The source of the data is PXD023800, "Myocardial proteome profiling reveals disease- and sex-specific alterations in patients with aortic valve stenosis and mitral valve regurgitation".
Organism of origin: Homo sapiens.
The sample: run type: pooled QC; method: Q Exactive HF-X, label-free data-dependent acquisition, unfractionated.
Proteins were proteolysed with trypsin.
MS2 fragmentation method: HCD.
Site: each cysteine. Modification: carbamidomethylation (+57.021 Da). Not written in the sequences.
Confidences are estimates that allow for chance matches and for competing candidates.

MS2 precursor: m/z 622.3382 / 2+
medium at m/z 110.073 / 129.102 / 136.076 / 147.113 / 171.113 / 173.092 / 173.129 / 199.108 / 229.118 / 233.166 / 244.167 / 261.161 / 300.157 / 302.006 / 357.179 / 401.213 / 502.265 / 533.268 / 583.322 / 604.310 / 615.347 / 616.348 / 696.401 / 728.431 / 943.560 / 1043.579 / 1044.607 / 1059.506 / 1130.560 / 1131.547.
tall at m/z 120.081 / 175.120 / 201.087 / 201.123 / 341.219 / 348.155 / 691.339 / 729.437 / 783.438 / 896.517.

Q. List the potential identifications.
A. AEFLSLNQPPK - confident

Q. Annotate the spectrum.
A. 147.113 y(1); 244.167 y(2); 341.219 y(3); 583.322 y(5); 696.401 y(6); 783.438 y(7); 896.517 y(8); 1043.579 y(9); 201.087 b(2); 348.155 b(3); 129.102 y(1)-H2O; 173.092 a(2); 173.129 internal LS-CO; 201.123 internal LS; 233.166 internal FL-CO; 261.161 internal FL; 120.081 imm(F)
Likely co-fragmented peptide: TPTTILLTPER [z=2] - 175.120 y(1); 199.108 b(2); 300.157 b(3); 401.213 y(3); 502.265 y(4); 615.347 y(5); 728.431 y(6)